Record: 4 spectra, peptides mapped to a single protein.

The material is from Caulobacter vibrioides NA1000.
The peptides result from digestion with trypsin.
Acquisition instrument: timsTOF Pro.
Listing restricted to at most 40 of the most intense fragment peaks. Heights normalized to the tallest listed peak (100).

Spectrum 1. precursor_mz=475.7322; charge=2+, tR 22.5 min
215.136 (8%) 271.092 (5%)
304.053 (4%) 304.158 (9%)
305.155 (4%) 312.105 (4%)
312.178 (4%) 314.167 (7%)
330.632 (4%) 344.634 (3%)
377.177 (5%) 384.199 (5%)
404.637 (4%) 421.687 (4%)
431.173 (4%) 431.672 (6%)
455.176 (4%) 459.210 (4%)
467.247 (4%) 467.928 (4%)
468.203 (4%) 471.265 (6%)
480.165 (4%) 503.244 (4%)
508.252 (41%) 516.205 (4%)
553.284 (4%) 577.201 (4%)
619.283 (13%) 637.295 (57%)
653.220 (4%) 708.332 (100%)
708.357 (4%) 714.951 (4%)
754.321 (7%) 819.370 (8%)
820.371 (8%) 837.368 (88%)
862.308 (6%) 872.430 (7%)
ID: IEAEGFER 0.99
Fragment assignments: [(304.158, "y2 +ER"), (508.252, "y4 +GF"), (637.295, "y5 +E"), (708.332, "y6 +A"), (837.368, "y7 +E"), (314.167, "b3 +IEA"), (619.283, "y5-H2O"), (819.370, "y7-H2O"), (215.136, "a2"), (820.371, "y7-H2O 13C")]

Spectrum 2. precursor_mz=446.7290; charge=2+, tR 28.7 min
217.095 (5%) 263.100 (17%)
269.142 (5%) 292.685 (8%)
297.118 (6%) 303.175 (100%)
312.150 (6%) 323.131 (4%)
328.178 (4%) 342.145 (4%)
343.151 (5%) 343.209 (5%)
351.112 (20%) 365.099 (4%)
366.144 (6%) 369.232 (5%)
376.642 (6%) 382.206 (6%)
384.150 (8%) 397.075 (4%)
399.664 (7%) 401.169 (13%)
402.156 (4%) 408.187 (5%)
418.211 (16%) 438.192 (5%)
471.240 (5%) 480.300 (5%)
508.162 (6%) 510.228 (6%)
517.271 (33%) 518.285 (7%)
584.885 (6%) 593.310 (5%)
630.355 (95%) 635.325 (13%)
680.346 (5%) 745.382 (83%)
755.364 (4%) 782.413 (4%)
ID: FDLVDQR 0.99
Fragment assignments: [(303.175, "y2 +QR"), (418.211, "y3 +D"), (517.271, "y4 +V"), (630.355, "y5 +L"), (745.382, "y6 +D"), (263.100, "b2 +FD")]

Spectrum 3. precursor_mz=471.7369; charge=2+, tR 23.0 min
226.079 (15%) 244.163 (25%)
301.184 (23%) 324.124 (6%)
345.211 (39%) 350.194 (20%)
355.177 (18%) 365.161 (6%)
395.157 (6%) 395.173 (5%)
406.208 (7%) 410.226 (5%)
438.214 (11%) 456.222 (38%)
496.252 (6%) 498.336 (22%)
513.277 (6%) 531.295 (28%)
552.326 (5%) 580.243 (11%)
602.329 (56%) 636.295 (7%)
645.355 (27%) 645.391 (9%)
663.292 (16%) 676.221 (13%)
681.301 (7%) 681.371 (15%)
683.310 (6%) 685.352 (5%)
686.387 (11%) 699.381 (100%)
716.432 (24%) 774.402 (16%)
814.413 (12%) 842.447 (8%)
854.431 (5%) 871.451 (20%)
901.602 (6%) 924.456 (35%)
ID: QDPAWTPK 0.99
Fragment assignments: [(244.163, "y2 +PK"), (345.211, "y3 +T"), (531.295, "y4 +W"), (602.329, "y5 +A"), (699.381, "y6 +P"), (350.194, "y6²⁺"), (814.413, "y7 +D"), (513.277, "y4-H2O"), (681.371, "y6-H2O"), (226.079, "b2-H2O"), (324.124, "b3-NH3"), (395.157, "b4-NH3"), (580.243, "b5-H2O"), (681.301, "b6-H2O"), (355.177, "int(PAW)"), (456.222, "int(PAWT)")]

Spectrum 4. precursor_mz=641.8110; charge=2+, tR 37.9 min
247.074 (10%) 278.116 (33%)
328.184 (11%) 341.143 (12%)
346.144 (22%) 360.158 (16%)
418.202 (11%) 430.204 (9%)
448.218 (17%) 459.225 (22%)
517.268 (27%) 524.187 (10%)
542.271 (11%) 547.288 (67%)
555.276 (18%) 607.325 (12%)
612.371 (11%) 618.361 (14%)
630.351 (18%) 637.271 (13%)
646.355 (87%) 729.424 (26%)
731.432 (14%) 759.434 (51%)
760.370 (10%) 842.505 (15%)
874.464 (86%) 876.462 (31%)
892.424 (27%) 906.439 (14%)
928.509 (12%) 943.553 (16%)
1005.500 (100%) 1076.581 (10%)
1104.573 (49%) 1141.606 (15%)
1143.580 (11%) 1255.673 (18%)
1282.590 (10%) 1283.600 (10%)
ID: FGKDVVIDMVC(cam) 0.99
Fragment assignments: [(278.116, "y2 +VC(cam)"), (524.187, "y4 +DM"), (637.271, "y5 +I"), (448.218, "b4"), (547.288, "b5 +V"), (646.355, "b6 +V"), (759.434, "b7 +I"), (874.464, "b8 +D"), (1005.500, "b9 +M"), (1104.573, "b10 +V"), (430.204, "b4-H2O"), (618.361, "a6"), (1076.581, "a10"), (247.074, "int(DM)"), (328.184, "int(VID)"), (346.144, "int(DMV)"), (360.158, "int(IDM)"), (459.225, "int(VIDM)")]

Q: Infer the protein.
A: 2-oxoglutarate dehydrogenase E1 component (sucA, A0A0H3C4B5).

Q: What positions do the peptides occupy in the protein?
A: QDPAWTPK (63-70), IEAEGFER (241-248), FGKDVVIDMVC (483-493), FDLVDQR (879-885).

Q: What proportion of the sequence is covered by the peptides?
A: The sequence coverage is 34 of 987 residues, equal to 3%.